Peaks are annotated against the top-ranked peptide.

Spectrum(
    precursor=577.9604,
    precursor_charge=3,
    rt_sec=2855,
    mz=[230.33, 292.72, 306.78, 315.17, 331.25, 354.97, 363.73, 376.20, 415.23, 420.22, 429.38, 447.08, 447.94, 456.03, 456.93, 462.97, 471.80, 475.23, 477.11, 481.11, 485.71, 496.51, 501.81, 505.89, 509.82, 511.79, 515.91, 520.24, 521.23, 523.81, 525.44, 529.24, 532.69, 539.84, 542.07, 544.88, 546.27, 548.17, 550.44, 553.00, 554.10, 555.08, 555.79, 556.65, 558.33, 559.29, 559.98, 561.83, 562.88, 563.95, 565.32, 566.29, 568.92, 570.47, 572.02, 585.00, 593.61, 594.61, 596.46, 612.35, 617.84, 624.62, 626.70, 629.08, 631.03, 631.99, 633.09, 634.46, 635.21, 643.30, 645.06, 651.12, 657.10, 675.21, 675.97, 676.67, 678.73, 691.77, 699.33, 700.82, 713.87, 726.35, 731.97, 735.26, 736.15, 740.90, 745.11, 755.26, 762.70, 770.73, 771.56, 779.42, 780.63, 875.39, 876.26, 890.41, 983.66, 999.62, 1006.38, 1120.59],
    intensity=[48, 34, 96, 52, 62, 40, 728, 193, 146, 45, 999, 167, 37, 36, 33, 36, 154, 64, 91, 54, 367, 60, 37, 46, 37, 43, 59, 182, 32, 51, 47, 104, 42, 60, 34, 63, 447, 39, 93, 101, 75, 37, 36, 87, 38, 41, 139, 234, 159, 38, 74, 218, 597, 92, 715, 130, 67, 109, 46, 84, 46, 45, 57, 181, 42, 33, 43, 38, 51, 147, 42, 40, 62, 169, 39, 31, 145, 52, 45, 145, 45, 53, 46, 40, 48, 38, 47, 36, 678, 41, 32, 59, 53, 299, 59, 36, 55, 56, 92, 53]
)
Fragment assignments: 376.20: y3 +NSR, 447.08: y4 +A, 546.27: y5 +V, 675.21: y6 +E, 875.39: y8 +LS, 1006.38: y9 +M, 1120.59: y10 +N, 629.08: y11++ +H, 331.25: b1 +(tmt)-T, 475.23: b3 +GS, 612.35: b4 +H, 306.78: b4++, 726.35: b5 +N, 363.73: b5++, 485.71: b7++ +ML, 643.30: b10++ +SEV, 678.73: b11++ +A, 520.24: b8-H2O++, 585.00: b9-H2O++, 429.38: b6++ or y8-H2O++, 529.24: b8++ or y5-NH3, 572.02: parent-H2O+++, 447.94: y4 iso1, 876.26: y8 iso1
First choice: (tmt)-TGSHNMLSEVANSR
Assignment confidence: confident
Elemental formula: C67[13C]4H119N22[15N]O25S; Theoretical neutral mass: 1730.8573 Da; Measured neutral mass: 1730.859 Da; Residues whose order the peaks leave open: G2-S3, N12-R14

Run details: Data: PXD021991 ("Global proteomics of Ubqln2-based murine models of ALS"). Species listed for the study: Homo sapiens and Mus musculus. Recorded for this sample: material: hippocampus; tmt channels: Ubqln2 knockout and wild type littermates mixed; method: TMT10-plex SPS-MS3, Orbitrap Fusion; fraction: 4. enzyme=trypsin. Which fragmentation method? CID. Fragment tolerance: 0.5 m/z.